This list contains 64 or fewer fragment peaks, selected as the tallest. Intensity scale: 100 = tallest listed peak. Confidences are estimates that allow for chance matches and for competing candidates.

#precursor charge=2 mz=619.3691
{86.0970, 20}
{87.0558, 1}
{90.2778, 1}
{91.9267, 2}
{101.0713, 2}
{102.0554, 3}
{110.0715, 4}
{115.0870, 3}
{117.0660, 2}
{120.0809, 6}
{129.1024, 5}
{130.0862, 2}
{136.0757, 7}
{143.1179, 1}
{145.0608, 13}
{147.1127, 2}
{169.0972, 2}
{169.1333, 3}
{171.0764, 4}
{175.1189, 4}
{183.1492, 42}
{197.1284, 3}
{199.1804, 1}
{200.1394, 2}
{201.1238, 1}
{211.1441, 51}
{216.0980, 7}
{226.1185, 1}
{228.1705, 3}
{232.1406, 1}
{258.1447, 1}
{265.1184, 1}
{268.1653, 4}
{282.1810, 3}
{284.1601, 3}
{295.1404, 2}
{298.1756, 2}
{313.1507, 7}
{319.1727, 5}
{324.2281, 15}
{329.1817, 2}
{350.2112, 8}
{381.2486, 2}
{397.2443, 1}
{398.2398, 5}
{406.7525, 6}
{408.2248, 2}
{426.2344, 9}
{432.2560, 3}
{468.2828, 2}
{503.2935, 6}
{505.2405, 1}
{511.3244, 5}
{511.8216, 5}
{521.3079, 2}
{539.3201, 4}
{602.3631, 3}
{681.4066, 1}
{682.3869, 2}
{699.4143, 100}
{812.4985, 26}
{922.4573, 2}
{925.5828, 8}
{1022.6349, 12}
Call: SGAPILPVAISGR - 99%
Chemical formula: C55H96N16O16; Theoretical neutral mass: 1236.7190 Da; Species: Acetivibrio thermocellus; Order taken from the database: S1-G2
Peak assignments: y7 699.4143; PI internal 211.1441; PI-CO internal 183.1492; y8 812.4985; imm(L/I) 86.0970; PIL internal 324.2281; b2 145.0608; y10 1022.6349; b5 426.2344; y7(2+) 350.2112; y9 925.5828; b4 313.1507; b3 216.0980; y8(2+) 406.7525; y5 503.2935; y8-NH3(2+) 398.2398; y10(2+) 511.8216; y3 319.1727; a6 511.3244; y1 175.1189; PVA internal 268.1653; b6 539.3201; y6 602.3631; API internal 282.1810; PV internal 197.1284; PV-CO internal 169.1333; y4 432.2560; b5-H2O 408.2248; AP internal 169.0972; LPVA internal 381.2486; PVAIS internal 468.2828; AISG internal 329.1817; b6-H2O 521.3079; y7-NH3 682.3869; b4-H2O 295.1404; a2 117.0660; ISG internal 258.1447; y2 232.1406; IS internal 201.1238; y7-H2O 681.4066; GAP internal 226.1185

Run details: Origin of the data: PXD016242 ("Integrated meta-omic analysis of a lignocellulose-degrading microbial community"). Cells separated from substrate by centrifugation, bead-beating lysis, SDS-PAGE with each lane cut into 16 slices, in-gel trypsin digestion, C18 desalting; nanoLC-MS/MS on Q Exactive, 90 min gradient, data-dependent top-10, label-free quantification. Sample conditions: organism: SEM1b microbial consortium (Ruminiclostridium thermocellum, Coprothermobacter proteolyticus, Methanothermobacter thermautotrophicus and others); material: cells from culture; medium: spruce cellulose medium; time: 13 h. The digestion used trypsin. Instrument and fragmentation method: Q Exactive, HCD.